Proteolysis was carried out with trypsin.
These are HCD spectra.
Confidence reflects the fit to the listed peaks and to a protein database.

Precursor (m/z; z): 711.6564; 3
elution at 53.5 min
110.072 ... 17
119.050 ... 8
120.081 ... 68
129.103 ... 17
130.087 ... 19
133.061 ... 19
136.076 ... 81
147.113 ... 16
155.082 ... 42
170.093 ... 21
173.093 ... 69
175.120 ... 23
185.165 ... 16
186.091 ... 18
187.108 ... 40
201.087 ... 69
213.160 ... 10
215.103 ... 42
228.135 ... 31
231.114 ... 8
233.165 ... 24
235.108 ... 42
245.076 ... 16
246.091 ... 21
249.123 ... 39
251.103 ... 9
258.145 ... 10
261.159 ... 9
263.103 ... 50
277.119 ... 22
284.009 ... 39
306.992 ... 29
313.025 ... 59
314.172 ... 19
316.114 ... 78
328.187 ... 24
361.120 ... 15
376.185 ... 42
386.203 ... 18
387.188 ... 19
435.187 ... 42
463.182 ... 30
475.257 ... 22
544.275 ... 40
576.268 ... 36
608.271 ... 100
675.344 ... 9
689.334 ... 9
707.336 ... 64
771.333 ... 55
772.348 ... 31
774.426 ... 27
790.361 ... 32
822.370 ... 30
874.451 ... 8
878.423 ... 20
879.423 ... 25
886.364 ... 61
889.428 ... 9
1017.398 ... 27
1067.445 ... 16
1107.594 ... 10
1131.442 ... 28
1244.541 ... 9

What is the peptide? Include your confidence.
AEDFIVDVINMDYGM[+15.9949]QEK 0.99

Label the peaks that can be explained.
120.081 imm F
129.103 y1-H2O
130.087 y1-NH3
136.076 imm Y
147.113 y1
173.093 a2
185.165 int IV-CO
187.108 int VD-CO
201.087 b2
213.160 int IV
215.103 int VD
228.135 int IN
233.165 int FI-CO
235.108 int DF-CO
245.076 int ED
246.091 int NM
258.145 y2-H2O
261.159 int FI
263.103 int DF
314.172 int VDV
316.114 b3
328.187 int IVD
361.120 int NMD
376.185 int DFI
386.203 y3-H2O
387.188 y3-NH3
435.187 a4
463.182 b4
475.257 int DFIV
544.275 y5-CH4SO
576.268 b5
608.271 y5
707.336 y6-CH4SO
771.333 y6
772.348 b7-H2O
790.361 b7
886.364 y7
889.428 b8
1017.398 y8
1067.445 y9-CH4SO
1131.442 y9
1244.541 y10

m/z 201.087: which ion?
The peak at m/z 201.087 is assigned to b2, which represents the first 2 residues (AE), charge 1+.

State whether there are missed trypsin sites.
None present.